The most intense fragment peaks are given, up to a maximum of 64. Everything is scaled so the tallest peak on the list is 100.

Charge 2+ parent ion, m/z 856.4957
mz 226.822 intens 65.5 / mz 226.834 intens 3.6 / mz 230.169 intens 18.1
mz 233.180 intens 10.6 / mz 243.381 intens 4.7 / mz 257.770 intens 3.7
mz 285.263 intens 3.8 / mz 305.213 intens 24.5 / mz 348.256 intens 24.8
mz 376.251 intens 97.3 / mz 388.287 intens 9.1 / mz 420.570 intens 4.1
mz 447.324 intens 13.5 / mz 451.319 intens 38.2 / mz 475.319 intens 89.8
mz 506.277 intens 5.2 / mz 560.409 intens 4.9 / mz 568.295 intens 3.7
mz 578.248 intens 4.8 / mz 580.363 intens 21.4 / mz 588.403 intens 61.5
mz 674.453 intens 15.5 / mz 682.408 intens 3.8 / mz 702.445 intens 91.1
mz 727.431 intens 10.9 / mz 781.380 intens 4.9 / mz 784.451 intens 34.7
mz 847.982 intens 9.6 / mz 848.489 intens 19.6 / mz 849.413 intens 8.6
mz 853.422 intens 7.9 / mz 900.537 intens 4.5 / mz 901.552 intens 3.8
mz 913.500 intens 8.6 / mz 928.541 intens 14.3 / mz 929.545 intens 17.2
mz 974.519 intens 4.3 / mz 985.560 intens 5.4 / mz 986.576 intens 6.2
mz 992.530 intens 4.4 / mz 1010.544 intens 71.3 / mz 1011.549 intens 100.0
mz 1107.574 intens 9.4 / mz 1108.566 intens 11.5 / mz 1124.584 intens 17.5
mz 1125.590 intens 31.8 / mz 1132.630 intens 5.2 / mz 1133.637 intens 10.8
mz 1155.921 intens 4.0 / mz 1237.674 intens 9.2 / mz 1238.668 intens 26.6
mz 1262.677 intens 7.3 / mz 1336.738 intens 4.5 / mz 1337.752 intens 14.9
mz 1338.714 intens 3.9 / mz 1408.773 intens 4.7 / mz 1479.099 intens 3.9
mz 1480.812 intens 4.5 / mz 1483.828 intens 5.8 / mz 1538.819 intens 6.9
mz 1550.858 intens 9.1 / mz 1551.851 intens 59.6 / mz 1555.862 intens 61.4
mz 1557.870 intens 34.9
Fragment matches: y1 +K(tmtpro) = 451.32 | y2 +E = 580.36 | y3 +F = 727.43 | y4 +G = 784.45 | y5 +E = 913.50 | y6 +P = 1010.54 | y7 +N = 1124.58 | y8 +L = 1237.67 | y9 +V = 1336.74 | b1 +(tmtpro)-A = 376.25 | b2 +V = 475.32 | b3 +L = 588.40 | b4 +N = 702.45 | b6 +PE = 928.54 | b7 +G = 985.56 | b8 +F = 1132.63 | y6-H2O = 992.53 | a1 = 348.26 | a2 = 447.32 | a3 = 560.41 | a4 = 674.45 | precursor-NH3++ = 847.98 | cleaved tag = 305.21
Rank 1: (tmtpro)-AVLNPEGFEK(tmtpro), high, 99%
Modified residues: a TMTpro tag on the N-terminus and a TMTpro tag on K10 | Chemical formula: C66[13C]14H128N14[15N]4O22 | Calculated monoisotopic mass: 1710.9802 Da | Precursor mass error: -1.9 ppm | Share of listed intensity explained: 52% | Backbone bonds with an ion: 9 of 9 | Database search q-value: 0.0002 | From protein: Fumarate hydratase class I (fumB, Q6ML67) | Residues: 271-280 | Measured neutral mass: 1710.977 Da

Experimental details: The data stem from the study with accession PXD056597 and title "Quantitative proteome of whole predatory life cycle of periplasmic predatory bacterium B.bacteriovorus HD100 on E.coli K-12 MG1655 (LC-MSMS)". Taxon: Bdellovibrio bacteriovorus HD100. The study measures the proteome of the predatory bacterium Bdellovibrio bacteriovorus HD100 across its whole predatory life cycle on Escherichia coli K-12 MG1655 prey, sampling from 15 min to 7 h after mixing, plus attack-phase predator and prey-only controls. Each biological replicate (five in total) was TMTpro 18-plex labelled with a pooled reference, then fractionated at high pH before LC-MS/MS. enzyme=trypsin. Measured on Orbitrap Fusion Lumos.